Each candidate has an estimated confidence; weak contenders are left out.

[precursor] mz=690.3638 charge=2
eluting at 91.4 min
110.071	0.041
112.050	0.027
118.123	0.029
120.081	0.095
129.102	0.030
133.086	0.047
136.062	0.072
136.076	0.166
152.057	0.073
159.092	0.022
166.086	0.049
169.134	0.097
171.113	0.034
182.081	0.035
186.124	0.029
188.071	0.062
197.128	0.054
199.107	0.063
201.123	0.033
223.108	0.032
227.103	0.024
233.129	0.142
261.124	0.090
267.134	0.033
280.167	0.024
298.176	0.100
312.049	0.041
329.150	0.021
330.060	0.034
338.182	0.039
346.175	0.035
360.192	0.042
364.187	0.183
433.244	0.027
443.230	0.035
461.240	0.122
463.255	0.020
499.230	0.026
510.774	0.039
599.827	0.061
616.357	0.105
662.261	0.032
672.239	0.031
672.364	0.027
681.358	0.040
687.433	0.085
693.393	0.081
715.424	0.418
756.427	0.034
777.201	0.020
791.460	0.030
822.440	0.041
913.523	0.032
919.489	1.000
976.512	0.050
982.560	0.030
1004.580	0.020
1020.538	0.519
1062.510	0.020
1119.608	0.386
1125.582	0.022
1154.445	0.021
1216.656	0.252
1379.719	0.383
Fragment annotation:
y7+: 919.489
y8+: 1020.538
y9+: 1119.608
precursor+: 1379.719
y10+: 1216.656
imm(Y): 136.076
a2+: 233.129
b4+: 461.240
internal-PVT: 298.176
internal-PV-CO: 169.134
b2+: 261.124
y5+: 693.393
internal-TP: 199.107
b10++: 599.827
internal-PV: 197.128
b3+: 360.192
y6+: 822.440
precursor-H2O++: 681.358
y8++: 510.774
y2+: 338.182
y1+: 182.081
b4-H2O+: 443.230
internal-TP-CO: 171.113
internal-VT: 201.123
a4+: 433.244
internal-PE: 227.103
internal-PVT-H2O: 280.167
Interpretation: YPVTPELLERY
Conf.: high
Elemental formula: C65H98N14O19; Calculated monoisotopic mass: 1378.7133 Da; Error: -0.2 ppm; Matched intensity: 67%; Bond coverage: 8 of 10; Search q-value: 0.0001; Precursor neutral mass: 1378.713 Da; Residues the ladder does not order: L7-E9

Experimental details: Taxon: Homo sapiens. Data were acquired on peptides that had not been treated with a protease. The mass spectrometer used for acquisition was Orbitrap Ascend.